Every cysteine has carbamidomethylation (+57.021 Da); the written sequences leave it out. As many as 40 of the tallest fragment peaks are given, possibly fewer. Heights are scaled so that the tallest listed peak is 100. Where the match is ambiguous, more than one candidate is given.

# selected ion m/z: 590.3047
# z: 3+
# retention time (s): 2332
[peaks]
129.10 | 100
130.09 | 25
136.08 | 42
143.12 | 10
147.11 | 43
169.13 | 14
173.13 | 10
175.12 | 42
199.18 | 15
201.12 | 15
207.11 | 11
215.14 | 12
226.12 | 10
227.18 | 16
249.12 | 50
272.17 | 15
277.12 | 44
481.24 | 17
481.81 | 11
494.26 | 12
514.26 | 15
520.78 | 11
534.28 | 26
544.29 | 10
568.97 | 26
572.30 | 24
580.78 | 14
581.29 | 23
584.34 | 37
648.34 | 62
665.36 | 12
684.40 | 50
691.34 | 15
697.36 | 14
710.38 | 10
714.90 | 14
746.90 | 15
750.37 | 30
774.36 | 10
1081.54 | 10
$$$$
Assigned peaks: y1 (147.11); y6 (648.34); y12^2 (697.36); y13^2 (746.90); b2 (277.12); y1-18 (129.10); y1-17 (130.09); y6-64 (584.34); y12-64^2 (665.36); y13-64^2 (714.90); a2 (249.12); p-64^3 (568.97)
Sequences that fit:
1) FEVKDLNM(+15.99)KPGM(+15.99)SLK, 0.90
Modified residues: oxidation on M8 and oxidation on M12 | Formula: C77H129N19O24S2 | Monoisotopic mass: 1767.8899 Da | Bonds covered: 4 of 14 | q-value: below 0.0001 | Protein: Galectin-2 (Lgals2, Q9CQW5) | Position in protein: 5-19 | Species: Mus musculus | Precursor neutral mass: 1767.892 Da | Stretches of unproven order: F1-E2, K4-K9, P10-L14

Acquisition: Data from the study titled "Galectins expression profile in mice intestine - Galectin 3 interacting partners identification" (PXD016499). The sample was sourced from Mus musculus. The sample: strain: C57BL/6; material: jejunum enterocytes. Proteolytic enzyme: trypsin. Fragmentation = HCD.